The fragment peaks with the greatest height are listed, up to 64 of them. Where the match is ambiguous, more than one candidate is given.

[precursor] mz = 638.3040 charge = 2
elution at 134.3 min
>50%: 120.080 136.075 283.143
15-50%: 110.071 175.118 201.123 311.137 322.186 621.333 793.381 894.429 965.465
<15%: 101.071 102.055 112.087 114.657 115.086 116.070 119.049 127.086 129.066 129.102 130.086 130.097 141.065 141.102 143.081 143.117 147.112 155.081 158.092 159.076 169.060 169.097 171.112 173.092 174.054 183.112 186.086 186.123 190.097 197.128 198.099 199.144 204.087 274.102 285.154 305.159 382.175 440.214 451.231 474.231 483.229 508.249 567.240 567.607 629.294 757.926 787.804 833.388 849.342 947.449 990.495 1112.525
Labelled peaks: [(136.08, "Imm-Y"), (283.14, "a(2)"), (120.08, "Imm-F"), (965.47, "y(9)"), (311.14, "b(2)"), (894.43, "y(8)"), (793.38, "y(7)"), (621.33, "y(5)"), (175.12, "y(1)"), (322.19, "y(2)"), (508.25, "y(4)"), (158.09, "y(1)-17"), (382.18, "b(3)"), (1112.53, "y(10)"), (305.16, "y(2)-17"), (173.09, "internal AT"), (629.29, "prec-18(2+)"), (947.45, "y(9)-18"), (274.10, "internal TGD"), (159.08, "internal TG"), (143.12, "internal IG-28"), (171.11, "internal IG"), (155.08, "internal AT-18"), (102.06, "Imm-E"), (474.23, "y(9)-18(2+)"), (141.07, "internal TG-18"), (451.23, "y(3)"), (112.09, "Imm-R-17")]
Call: YFATGDIGEFR, confident
Modified residues: none
Formula: C59H82N14O18
Monoisotopic mass: 1274.5932 Da
Precursor mass error: +0.2 ppm
Explained intensity: 76%
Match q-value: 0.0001
Residues whose order the peaks leave open: G5-D6

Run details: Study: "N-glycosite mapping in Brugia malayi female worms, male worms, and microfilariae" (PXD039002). The sample was sourced from Brugia malayi. Recorded for this sample: material: whole worms; time: adult male; treatment: PNGase F deglycosylation in 18O water; extract: total tryptic peptides (no enrichment). The digesting enzyme was trypsin. Tandem mass spectra were obtained on Q Exactive.